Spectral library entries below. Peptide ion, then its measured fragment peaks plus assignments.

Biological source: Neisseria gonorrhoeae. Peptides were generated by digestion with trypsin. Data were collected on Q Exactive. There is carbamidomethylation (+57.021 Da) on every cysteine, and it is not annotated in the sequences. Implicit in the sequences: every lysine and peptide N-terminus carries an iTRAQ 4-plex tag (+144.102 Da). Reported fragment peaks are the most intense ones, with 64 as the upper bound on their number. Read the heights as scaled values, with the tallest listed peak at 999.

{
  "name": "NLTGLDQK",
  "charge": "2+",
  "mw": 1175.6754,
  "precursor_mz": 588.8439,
  "peaks": [[145.109,389,"intact tag"],[162.135,40],[163.120,68],[175.119,38],[188.151,61],[216.145,45],[228.183,76],[229.208,614],[231.157,86,"a(1)"],[233.221,999],[246.192,33],[259.152,362,"b(1)"],[273.167,32],[291.214,586,"y(1)"],[301.198,37],[332.203,36],[342.189,99],[344.242,52,"a(2)"],[360.198,93],[372.235,105,"b(2)"],[401.263,187,"y(2)-18"],[402.247,443,"y(2)-17"],[404.298,77],[419.273,419,"y(2)"],[445.288,51,"a(3)"],[455.273,124,"b(3)-18"],[473.284,83,"b(3)"],[501.351,272],[530.308,87,"b(4)"],[534.299,149,"y(3)"],[579.339,56],[580.830,28],[615.395,36,"a(5)"],[643.394,53,"b(5)"],[647.380,45,"y(4)"],[656.348,34],[674.359,83],[702.424,61],[704.405,286,"y(5)"],[742.841,58],[742.982,43],[757.404,32],[758.416,198,"b(6)"],[761.385,59],[787.438,31,"y(6)-18"],[805.452,324,"y(6)"],[859.466,46],[870.505,59],[902.515,53],[905.477,136],[918.539,203,"y(7)"],[934.494,163],[959.557,49],[1013.579,64],[1014.591,186],[1015.572,69],[1016.555,38],[1030.603,295],[1032.584,344],[1033.574,477],[1043.542,36],[1158.659,115],[1174.698,557],[1176.672,992]]
}
How sure: 99%

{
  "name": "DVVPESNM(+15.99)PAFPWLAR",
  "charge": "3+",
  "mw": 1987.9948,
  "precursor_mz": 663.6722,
  "peaks": [[120.081,108,"imm. F"],[136.076,86],[141.102,47,"internal PA-28"],[145.108,49,"intact tag"],[169.097,78,"internal PA"],[175.119,121,"y(1)"],[188.152,47],[199.107,38,"internal PE-28"],[227.103,59,"internal PE"],[229.208,124],[231.215,146],[233.222,164],[246.157,38,"y(2)"],[249.160,51],[256.144,82,"internal PW-28"],[260.136,214,"b(1)"],[274.152,47],[275.176,49],[284.139,157,"internal PW"],[291.215,228],[296.124,43],[316.165,39,"internal PAF"],[331.210,90,"a(2)"],[359.204,438,"b(2)"],[373.221,128],[388.268,206],[397.223,86,"internal PWL"],[410.168,42],[418.199,53],[428.178,56,"internal PESN"],[430.280,153,"a(3)"],[458.274,858,"b(3)"],[468.263,40,"internal PWLA"],[485.322,273],[511.210,40],[540.175,36],[545.320,68,"y(4)"],[569.344,128],[575.211,43,"internal PESNM(+15.99)"],[625.346,78,"y(5)-17"],[638.361,38],[642.372,520,"y(5)"],[642.673,38],[656.370,40,"a(5)"],[684.370,125,"b(5)"],[729.230,98],[743.133,35],[753.391,78,"b(6)-18"],[771.405,58,"b(6)"],[784.426,42],[789.441,317,"y(6)"],[860.478,147,"y(7)"],[867.458,189],[885.460,105],[957.531,999,"y(8)"],[968.483,81,"b(8)-64"],[980.547,34],[1014.469,41,"b(8)-18"],[1032.486,110,"b(8)"],[1108.602,64],[1467.726,41],[1876.819,33],[1907.973,64],[1920.851,42]]
}
How sure: 99%

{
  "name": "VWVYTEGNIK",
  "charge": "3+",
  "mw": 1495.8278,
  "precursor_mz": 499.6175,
  "peaks": [[110.072,108],[119.049,33],[120.081,166],[136.076,479,"imm. Y"],[145.109,307,"intact tag"],[163.121,39],[166.087,44],[175.119,67],[213.087,42],[216.147,52],[216.183,113,"a(1)"],[228.184,61],[229.208,516],[231.215,568],[233.222,634],[240.134,37],[244.178,212,"b(1)"],[246.194,74],[258.194,48],[275.220,34],[283.104,36],[289.211,36],[291.216,999,"y(1)"],[301.200,70],[329.231,94],[362.253,63],[365.219,41],[378.247,82],[404.300,291,"y(2)"],[428.300,40],[430.258,387,"b(2)"],[448.269,45],[461.322,37],[475.336,33],[501.328,235,"a(3)"],[515.255,40],[518.345,81,"y(3)"],[525.353,87],[529.327,589,"b(3)"],[533.266,39],[547.339,36],[558.337,85,"y(4)-17"],[575.365,258,"y(4)"],[589.298,33],[621.353,38],[686.403,52,"y(5)-18"],[687.383,48,"y(5)-17"],[692.391,80,"b(4)"],[704.407,73,"y(5)"],[726.390,46],[742.803,58],[742.950,56],[775.425,63,"b(5)-18"],[837.462,55],[855.437,59],[936.522,66],[978.535,168],[1049.614,100],[1148.681,47],[1204.690,40],[1261.761,72],[1332.804,257],[1476.904,292],[1495.814,33]]
}
How sure: 99%

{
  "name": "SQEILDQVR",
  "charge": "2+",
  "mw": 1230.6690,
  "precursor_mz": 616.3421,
  "peaks": [[136.076,36],[145.109,135,"intact tag"],[158.093,61,"y(1)-17"],[163.120,65],[175.119,201,"y(1)"],[186.087,66],[200.103,36],[204.147,65,"a(1)"],[216.098,44],[227.214,332],[231.215,360],[232.142,80,"b(1)"],[233.222,438],[244.093,40],[257.124,47],[257.161,35,"y(2)-17"],[287.184,37],[291.215,169],[297.119,33],[345.140,87],[356.206,69],[360.200,44,"b(2)"],[374.217,107],[378.248,283],[385.220,38,"y(3)-17"],[402.246,359,"y(3)"],[431.285,43],[458.223,32],[461.248,56,"a(3)"],[489.243,283,"b(3)"],[509.288,365],[517.273,89,"y(4)"],[519.270,102],[537.280,100],[551.258,46],[594.298,44],[602.327,174,"b(4)"],[607.827,45,"p-17(2+)"],[608.361,153],[620.317,257],[630.357,123,"y(5)"],[638.327,89],[650.326,39],[679.395,129],[715.413,57,"b(5)"],[743.441,202,"y(6)"],[749.359,160],[767.370,276],[830.436,113,"b(6)"],[838.406,145],[864.474,62],[872.484,142,"y(7)"],[966.456,44],[983.520,53,"y(8)-17"],[1000.543,194,"y(8)"],[1028.504,53],[1030.532,40],[1069.567,45],[1070.559,46],[1071.535,33],[1085.616,209],[1087.575,999],[1188.611,47],[1232.658,500]]
}
How sure: 99%

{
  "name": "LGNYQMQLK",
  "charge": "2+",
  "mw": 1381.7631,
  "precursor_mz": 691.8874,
  "peaks": [[110.072,60],[120.081,65],[136.076,52,"imm. Y"],[145.109,453,"intact tag"],[163.120,142],[228.182,62],[229.208,650],[230.198,85,"a(1)"],[231.215,849],[233.222,999],[246.157,131],[246.192,47],[258.194,69,"b(1)"],[259.152,71],[274.152,128],[291.215,962,"y(1)"],[390.285,63],[392.262,94],[399.211,62],[401.263,61,"a(3)"],[402.210,65],[404.299,280,"y(2)"],[406.242,56],[429.257,269,"b(3)"],[434.250,56],[459.232,228],[461.322,53],[463.262,205],[505.352,67],[515.332,153,"y(3)-17"],[532.358,86,"y(3)"],[560.388,56],[562.276,117],[564.327,183,"a(4)"],[590.271,216],[592.321,183,"b(4)"],[609.347,54],[610.332,267],[620.389,61],[663.400,174,"y(4)"],[675.357,57],[681.368,221],[686.337,59],[703.354,222,"b(5)-17"],[720.379,270,"b(5)"],[742.793,51],[774.404,158],[791.458,92,"y(5)"],[794.451,141],[851.421,133,"b(6)"],[925.491,47],[954.517,105,"y(6)"],[979.476,130,"b(7)"],[982.518,141],[1012.630,104],[1093.536,153],[1110.568,114],[1125.582,217,"y(8)"],[1221.635,126],[1238.670,251],[1239.640,335],[1365.715,202],[1380.770,150],[1383.733,753]]
}
How sure: 99%